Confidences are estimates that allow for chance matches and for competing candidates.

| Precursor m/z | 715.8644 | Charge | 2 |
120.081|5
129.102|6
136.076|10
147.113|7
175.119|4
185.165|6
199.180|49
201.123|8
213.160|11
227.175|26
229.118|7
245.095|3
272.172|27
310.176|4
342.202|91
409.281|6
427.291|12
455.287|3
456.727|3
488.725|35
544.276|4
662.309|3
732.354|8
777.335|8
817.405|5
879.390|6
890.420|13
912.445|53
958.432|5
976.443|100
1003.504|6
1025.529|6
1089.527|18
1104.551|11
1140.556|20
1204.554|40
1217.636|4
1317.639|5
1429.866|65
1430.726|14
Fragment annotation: y1 +K 147.11, y2 +Y 310.18, y4 +SF 544.28, y6 +ST 732.35, y7 +M[Oxidation] 879.39, y8 +P 976.44, y8^2 488.73, y9 +L 1089.53, y10 +D 1204.55, y11 +L 1317.64, b2 +LL 227.18, b3 +D 342.20, b4 +L 455.29, y1-H2O 129.10, y8-CH4SO 912.45, y8-H2O 958.43, y8-CH4SO^2 456.73, y9-CH4SO 1025.53, y10-CH4SO 1140.56, a2 199.18, a4 427.29, prec 1430.73, internal-LD-CO 201.12, internal-LD 229.12, internal-PM[Oxidation] 245.10, Imm-F 120.08, Imm-Y 136.08
Call: LLDLPM[Oxidation]STSFYK
Confidence in the match: high
Elemental formula: C66H103N13O20S
Cleavages seen: 9 of 11
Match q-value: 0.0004
Precursor neutral mass: 1429.714 Da
Order taken from the database: S7-T8, S9-F10

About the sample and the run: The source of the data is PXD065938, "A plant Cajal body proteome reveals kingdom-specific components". The sample was obtained from Nicotiana benthamiana. Experimental condition: material: leaf nuclear fractions and isolated Cajal bodies; extract: fluorescence-activated sorted nuclei and particles, crosslink reversed; method: label-free, Orbitrap Exploris 480, top20 HCD; pooled peak list. Protease for the digest: trypsin. Fragment peaks have been charge-reduced to 1+ wherever their charge could be determined.